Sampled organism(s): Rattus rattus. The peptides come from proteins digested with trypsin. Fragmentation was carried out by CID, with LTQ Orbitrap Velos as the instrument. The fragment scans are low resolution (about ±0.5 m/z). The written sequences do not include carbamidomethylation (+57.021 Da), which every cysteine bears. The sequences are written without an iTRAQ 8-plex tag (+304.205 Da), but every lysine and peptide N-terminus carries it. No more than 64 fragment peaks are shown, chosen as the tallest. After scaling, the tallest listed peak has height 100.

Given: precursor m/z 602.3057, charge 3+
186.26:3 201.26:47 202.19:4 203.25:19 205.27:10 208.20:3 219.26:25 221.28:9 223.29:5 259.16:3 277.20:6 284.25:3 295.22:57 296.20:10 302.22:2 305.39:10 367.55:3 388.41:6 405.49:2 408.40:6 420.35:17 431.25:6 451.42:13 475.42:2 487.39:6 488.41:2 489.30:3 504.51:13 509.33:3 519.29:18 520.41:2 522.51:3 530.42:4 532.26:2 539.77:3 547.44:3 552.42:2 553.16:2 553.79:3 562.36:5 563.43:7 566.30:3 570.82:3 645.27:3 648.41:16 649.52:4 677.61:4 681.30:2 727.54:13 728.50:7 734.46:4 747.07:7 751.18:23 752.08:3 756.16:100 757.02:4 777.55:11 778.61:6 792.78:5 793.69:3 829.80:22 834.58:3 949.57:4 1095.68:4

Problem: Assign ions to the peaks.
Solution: 277.20 (y2-18) | 295.22 (y2) | 420.35 (b1) | 475.42 (b6^2) | 519.29 (b2) | 520.41 (b2 M+1) | 648.41 (b3) | 649.52 (b3 M+1) | 727.54 (y3) | 728.50 (y3 M+1) | 756.16 (b8^2) | 777.55 (b4) | 778.61 (b4 M+1) | 829.80 (b9^2) | 834.58 (b5) | 949.57 (b6)

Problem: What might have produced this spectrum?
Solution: DVEEGDEKFE, 0.99

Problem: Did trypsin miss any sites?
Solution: 1, namely after K8.

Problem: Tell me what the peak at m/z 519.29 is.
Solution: Assignment for m/z 519.29: b2, i.e. the first 2 residues (DV), charge 1+.

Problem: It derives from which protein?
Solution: Ribosome maturation protein SBDS (Sbds, Q5RK30, Rattus norvegicus), residues 241 to 250.